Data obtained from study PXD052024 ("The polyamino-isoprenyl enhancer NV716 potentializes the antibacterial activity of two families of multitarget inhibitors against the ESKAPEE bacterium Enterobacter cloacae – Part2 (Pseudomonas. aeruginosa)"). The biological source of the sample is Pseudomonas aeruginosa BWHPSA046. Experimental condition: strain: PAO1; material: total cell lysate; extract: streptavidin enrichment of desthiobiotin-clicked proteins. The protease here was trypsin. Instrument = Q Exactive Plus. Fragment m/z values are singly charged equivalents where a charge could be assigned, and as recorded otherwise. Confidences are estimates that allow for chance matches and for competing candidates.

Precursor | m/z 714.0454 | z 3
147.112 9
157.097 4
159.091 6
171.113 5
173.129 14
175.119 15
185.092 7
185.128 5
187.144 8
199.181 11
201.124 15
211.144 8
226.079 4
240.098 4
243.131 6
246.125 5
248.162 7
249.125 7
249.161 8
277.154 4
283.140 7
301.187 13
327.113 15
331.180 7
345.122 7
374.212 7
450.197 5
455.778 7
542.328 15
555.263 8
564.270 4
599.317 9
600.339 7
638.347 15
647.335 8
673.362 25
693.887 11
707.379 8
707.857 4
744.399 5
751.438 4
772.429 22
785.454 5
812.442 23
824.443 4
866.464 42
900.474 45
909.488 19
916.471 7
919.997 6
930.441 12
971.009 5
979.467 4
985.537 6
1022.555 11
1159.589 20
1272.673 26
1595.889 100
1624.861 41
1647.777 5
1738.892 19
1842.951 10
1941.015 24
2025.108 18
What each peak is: a2 173.129 | y1 175.119 | b2 201.124 | int(PSC(cam)-H2O) 327.113 | int(PSC(cam)) 345.122 | y3 374.212 | int(PSC(cam)PL) 555.263 | y17^3+ 647.335 | y6 673.362 | y7 772.429 | y8 909.488 | y10 1159.589 | y11 1272.673 | y14 1595.889 | y15-NH3 1738.892 | y16 1842.951
Candidate: ISPSC(cam)PLILSYHVALDQAR, near certain, 99%
Chemical formula: C95H154N26O28S; Calculated mass: 2139.1147 Da; Precursor error: -0.1 ppm; Intensity explained: 40%; Backbone bonds with an ion: 10 of 18; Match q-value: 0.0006; Measured neutral mass: 2139.114 Da